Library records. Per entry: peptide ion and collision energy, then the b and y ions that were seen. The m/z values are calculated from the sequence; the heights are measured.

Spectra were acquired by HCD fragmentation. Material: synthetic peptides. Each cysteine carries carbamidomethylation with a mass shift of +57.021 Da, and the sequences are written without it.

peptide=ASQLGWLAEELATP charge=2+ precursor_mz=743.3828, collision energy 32
    116.071 : 100 (y1)
    159.076 : 2 (b2)
    217.118 : 39 (y2)
    287.135 : 18 (b3)
    400.219 : 10 (b4)
    457.241 : 6 (b5)
    643.320 : 14 (b6)
    756.404 : 9 (b7)
    827.441 : 8 (b8)
    956.484 : 6 (b9)
    1085.526 : 18 (b10)
    1086.547 : 5 (y10)
    1198.610 : 5 (b11)

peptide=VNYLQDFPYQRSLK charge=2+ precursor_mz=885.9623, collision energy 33
    147.113 : 8 (y1)
    214.119 : 100 (b2)
    260.197 : 2 (y2)
    347.229 : 4 (y3)
    377.182 : 81 (b3)
    446.256 : 4 (y7^2)
    490.266 : 10 (b4)
    503.330 : 10 (y4)
    519.790 : 6 (y8^2)
    577.304 : 1 (y9^2)
    618.325 : 3 (b5)
    631.389 : 7 (y5)
    641.333 : 6 (y10^2)
    697.875 : 10 (y11^2)
    733.352 : 6 (b6)
    779.407 : 12 (y12^2)
    794.452 : 7 (y6)
    836.428 : 7 (y13^2)
    880.420 : 2 (b7)
    891.505 : 86 (y7)
    1038.573 : 70 (y8)
    1153.600 : 42 (y9)
    1281.659 : 40 (y10)
    1394.743 : 17 (y11)
    1424.696 : 1 (b11)
    1511.728 : 1 (b12)
    1557.806 : 6 (y12)
    1624.812 : 1 (b13)

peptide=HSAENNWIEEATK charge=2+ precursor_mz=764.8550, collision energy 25
    147.113 : 17 (y1)
    225.098 : 100 (b2)
    248.160 : 30 (y2)
    296.135 : 14 (b3)
    319.198 : 25 (y3)
    420.175 : 4 (b7^2)
    425.178 : 19 (b4)
    448.240 : 26 (y4)
    476.717 : 10 (b8^2)
    539.221 : 8 (b5)
    541.239 : 9 (b9^2)
    577.283 : 29 (y5)
    605.760 : 14 (b10^2)
    617.291 : 1 (y10^2)
    641.278 : 7 (b11^2)
    653.264 : 11 (b6)
    690.367 : 18 (y6)
    691.802 : 8 (b12^2)
    696.326 : 8 (y12^2)
    839.343 : 16 (b7)
    876.446 : 11 (y7)
    952.427 : 24 (b8)
    990.489 : 8 (y8)
    1081.470 : 15 (b9)
    1104.532 : 17 (y9)
    1210.512 : 16 (b10)
    1233.575 : 18 (y10)
    1281.549 : 18 (b11)
    1304.612 : 65 (y11)
    1382.597 : 10 (b12)
    1391.644 : 51 (y12)

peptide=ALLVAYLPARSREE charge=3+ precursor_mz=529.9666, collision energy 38
    185.128 : 40 (b2)
    298.213 : 12 (b3)
    397.281 : 2 (b4)
    422.717 : 10 (y7^2)
    479.259 : 7 (y8^2)
    520.236 : 3 (y4)
    560.791 : 24 (y9^2)
    596.309 : 100 (y10^2)
    645.844 : 89 (y11^2)
    702.386 : 68 (y12^2)
    758.928 : 2 (y13^2)
    844.427 : 6 (y7)
    957.511 : 1 (y8)